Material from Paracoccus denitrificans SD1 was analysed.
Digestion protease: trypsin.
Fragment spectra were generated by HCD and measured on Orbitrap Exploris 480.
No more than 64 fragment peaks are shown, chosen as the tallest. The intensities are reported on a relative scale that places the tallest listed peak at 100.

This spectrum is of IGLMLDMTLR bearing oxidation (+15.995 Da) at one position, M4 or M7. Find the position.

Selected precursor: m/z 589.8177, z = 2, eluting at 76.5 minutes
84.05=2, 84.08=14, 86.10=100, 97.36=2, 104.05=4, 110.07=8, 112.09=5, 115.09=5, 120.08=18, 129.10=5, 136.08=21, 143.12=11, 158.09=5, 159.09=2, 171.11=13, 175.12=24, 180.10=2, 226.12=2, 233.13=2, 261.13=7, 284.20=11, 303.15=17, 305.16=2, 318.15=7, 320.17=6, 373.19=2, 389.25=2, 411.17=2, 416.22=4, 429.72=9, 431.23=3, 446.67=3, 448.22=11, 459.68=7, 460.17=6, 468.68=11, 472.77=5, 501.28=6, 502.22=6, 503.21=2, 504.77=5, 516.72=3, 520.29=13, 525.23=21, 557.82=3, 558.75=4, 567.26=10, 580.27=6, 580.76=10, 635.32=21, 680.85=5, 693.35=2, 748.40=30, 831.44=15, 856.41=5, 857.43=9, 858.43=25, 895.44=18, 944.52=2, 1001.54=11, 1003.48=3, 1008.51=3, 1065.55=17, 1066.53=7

Evidence: y4+ at 520.29, y5+ at 635.32 and y6+ at 748.40. Fits M4. Does not fit M7. Site assignment: M4 (IGLM[Oxidation]LDMTLR).

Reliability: 0.99
Ions assigned: immonium L/I = 86.10 | y6+ = 748.40 | y1+ = 175.12 | y5+ = 635.32 | y7+ = 895.44 | y9+ = 1065.55 | y7-CH4SO+ = 831.44 | b2+ = 171.11 | y4+ = 520.29 | y9-CH4SO+ = 1001.54 | a2+ = 143.12 | b3+ = 284.20 | y7++ = 448.22 | LM[Oxidation] internal = 261.13 | GLM[Oxidation] internal = 318.15 | y8-CH4SO++ = 472.77 | immonium R-NH3 = 112.09 | y1-NH3+ = 158.09 | y8++ = 504.77 | y7-CH4SO++ = 416.22 | immonium M = 104.05 | precursor-CH4SO++ = 557.82 | b4+ = 431.23 | y8-CH4SO+ = 944.52 | y3+ = 389.25 | LM[Oxidation]-CO internal = 233.13